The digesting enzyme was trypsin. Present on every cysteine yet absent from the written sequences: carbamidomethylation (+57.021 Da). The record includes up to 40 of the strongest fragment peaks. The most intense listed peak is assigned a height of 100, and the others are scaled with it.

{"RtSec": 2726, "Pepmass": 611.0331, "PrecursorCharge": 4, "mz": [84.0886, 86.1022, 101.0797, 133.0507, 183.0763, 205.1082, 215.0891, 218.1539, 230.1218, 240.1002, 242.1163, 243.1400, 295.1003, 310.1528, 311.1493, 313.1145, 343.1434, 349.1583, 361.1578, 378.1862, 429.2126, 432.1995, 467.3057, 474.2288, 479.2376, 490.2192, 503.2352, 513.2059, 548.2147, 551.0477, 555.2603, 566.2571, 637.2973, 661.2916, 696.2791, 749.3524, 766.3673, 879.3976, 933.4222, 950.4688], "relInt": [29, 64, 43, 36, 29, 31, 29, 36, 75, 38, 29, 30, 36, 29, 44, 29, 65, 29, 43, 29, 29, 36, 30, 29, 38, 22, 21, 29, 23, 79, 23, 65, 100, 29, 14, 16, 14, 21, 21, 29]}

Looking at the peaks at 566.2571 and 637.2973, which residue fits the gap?
They sit 71.0402 apart, and that matches alanine (A) (residue mass 71.0371).

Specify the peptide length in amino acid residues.
A total of 22 residues.

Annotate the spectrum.
218.1539 = y2+ +AK; 378.1862 = y3+ +C; 479.2376 = y4+ +T; 566.2571 = y5+ +S; 637.2973 = y6+ +A; 766.3673 = y7+ +E; 879.3976 = y8+ +L; 950.4688 = y9+ +A; 661.2916 = y12++ +NQE; 361.1578 = b3+ +MTQ; 432.1995 = b4+ +A; 310.1528 = y6-H2O++; 933.4222 = y9-NH3+; 215.0891 = b2-H2O+; 343.1434 = b3-H2O+; 205.1082 = a2+; 243.1400 = internal LE; 429.2126 = internal TQAQ

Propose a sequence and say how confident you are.
MTQAQMTQLSNQEALEASTCAK, 99%